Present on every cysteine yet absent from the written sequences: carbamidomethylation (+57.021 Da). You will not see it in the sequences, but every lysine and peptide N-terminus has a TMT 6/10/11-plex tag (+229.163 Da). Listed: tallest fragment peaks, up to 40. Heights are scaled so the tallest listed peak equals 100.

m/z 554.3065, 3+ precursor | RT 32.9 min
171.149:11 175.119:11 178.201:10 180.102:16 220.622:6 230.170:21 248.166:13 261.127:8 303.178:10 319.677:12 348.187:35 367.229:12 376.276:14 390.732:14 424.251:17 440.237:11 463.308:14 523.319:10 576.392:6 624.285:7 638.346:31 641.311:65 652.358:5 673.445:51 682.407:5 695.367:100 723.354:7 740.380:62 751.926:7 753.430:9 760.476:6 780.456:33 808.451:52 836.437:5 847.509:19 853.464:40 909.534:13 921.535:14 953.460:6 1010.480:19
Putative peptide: HGVDGILVSNHGAR, very high
Modified residues: only the fixed ones | Calculated mass: 1659.9008 Da | Cleavages seen: 11 of 13 | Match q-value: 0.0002 | Residues the ladder does not order: S9-N10, G12-A13
Fragment ions: y(1) 175.119 | y(4)^2+ 220.622 | tag ion 230.170 | y(3) 303.178 | b(4)^2+ 319.677 | b(5)^2+ 348.187 | b(1) 367.229 | b(2) 424.251 | y(4) 440.237 | b(3) 523.319 | y(6)-NH3 624.285 | b(4) 638.346 | y(6) 641.311 | b(5) 695.367 | y(7)-NH3 723.354 | y(7) 740.380 | a(6) 780.456 | b(6) 808.451 | y(8)-NH3 836.437 | y(8) 853.464 | b(7) 921.535

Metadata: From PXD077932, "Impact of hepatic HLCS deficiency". Source organism: Mus musculus. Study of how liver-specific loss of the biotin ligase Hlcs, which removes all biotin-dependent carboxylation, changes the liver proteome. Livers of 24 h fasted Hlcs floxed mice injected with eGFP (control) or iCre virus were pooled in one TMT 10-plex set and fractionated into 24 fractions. Recorded for this sample: run type: fraction series; material: liver; genotype: Hlcs floxed; time: 24 h fasted; tmt mix: eGFP-injected control and iCre-injected Hlcs liver knockout; fraction: 13. The protease used was trypsin. Mass spectrometer Orbitrap Fusion Lumos, fragmentation HCD.